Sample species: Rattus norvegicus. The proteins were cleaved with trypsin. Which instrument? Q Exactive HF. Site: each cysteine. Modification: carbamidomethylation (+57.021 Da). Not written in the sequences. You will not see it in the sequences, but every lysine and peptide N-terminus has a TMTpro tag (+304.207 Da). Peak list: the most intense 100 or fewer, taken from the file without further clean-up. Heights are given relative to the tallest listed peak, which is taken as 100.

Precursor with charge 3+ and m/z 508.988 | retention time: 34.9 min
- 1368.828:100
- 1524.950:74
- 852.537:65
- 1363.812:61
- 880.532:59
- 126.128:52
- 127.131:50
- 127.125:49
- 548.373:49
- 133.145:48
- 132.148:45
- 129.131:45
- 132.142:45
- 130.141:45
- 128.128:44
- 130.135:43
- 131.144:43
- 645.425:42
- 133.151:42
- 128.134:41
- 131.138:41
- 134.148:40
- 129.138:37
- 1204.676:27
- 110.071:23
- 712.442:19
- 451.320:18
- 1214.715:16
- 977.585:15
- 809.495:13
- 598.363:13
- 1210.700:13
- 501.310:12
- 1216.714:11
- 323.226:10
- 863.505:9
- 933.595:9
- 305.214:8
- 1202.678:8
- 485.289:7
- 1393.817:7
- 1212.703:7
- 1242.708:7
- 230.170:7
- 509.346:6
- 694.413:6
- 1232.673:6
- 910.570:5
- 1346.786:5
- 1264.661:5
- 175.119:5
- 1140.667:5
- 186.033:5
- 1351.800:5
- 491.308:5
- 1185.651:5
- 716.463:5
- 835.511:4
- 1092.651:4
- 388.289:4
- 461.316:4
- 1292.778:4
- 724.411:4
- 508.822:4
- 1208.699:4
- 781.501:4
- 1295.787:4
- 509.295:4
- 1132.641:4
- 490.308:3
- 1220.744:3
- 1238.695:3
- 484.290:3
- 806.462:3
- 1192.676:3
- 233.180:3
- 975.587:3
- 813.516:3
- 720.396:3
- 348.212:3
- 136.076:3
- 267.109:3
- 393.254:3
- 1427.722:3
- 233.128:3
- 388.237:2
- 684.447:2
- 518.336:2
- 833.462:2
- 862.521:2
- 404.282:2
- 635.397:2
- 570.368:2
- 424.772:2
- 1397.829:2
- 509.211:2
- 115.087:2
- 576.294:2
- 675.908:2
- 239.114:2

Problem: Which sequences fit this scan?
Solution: RGPPPAPPK (99%)

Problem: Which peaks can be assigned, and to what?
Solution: 126.128: tag reporter | 127.125: tag reporter | 127.131: tag reporter | 128.128: tag reporter | 128.134: tag reporter | 129.131: tag reporter | 129.138: tag reporter | 130.135: tag reporter | 130.141: tag reporter | 131.138: tag reporter | 131.144: tag reporter | 132.142: tag reporter | 132.148: tag reporter | 133.145: tag reporter | 133.151: tag reporter | 134.148: tag reporter | 305.214: tag ion | 348.212: b4-NH3(2+) | 451.320: y1 | 461.316: b1 | 501.310: b2-NH3 | 518.336: b2 | 548.373: y2 | 598.363: b3-NH3 | 645.425: y3 | 684.447: a4 | 712.442: b4 | 716.463: y4 | 781.501: a5 | 809.495: b5 | 813.516: y5 | 852.537: a6 | 862.521: b6-H2O | 863.505: b6-NH3 | 880.532: b6 | 910.570: y6 | 977.585: b7 | 1524.950: precursor